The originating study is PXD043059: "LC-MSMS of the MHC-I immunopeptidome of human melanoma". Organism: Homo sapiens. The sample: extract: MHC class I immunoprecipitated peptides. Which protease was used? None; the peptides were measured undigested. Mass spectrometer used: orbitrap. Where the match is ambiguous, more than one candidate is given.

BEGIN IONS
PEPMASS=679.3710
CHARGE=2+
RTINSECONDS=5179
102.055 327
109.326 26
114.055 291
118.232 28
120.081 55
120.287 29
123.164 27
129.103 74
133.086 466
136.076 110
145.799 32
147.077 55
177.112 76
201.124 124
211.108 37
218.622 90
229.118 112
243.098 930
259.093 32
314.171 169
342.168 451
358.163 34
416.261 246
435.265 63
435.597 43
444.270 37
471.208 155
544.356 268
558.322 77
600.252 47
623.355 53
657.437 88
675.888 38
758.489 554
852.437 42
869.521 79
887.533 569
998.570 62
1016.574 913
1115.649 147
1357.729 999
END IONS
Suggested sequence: [Acetyl]-AEVEETLKRLQ, probability 50%; alternatively [Acetyl]-AEVEETLKRIQ, probability 50%
Mass alone cannot separate the I and L versions.
Assigned peaks, taking the likeliest candidate:
ion	m/z
Imm-E	102.06
b1	114.06
y1	147.08
internal EV-CO	201.12
internal EV-H2O	211.11
internal EV	229.12
b2	243.10
internal EE	259.09
a3	314.17
b3	342.17
internal EVE	358.16
y3	416.26
y7-H2O++	435.27
y7++	444.27
b4	471.21
y4	544.36
y9++	558.32
b5	600.25
y5	657.44
y6	758.49
y7-H2O	869.52
y7	887.53
y8-H2O	998.57
y8	1016.57
y9	1115.65
prec	1357.73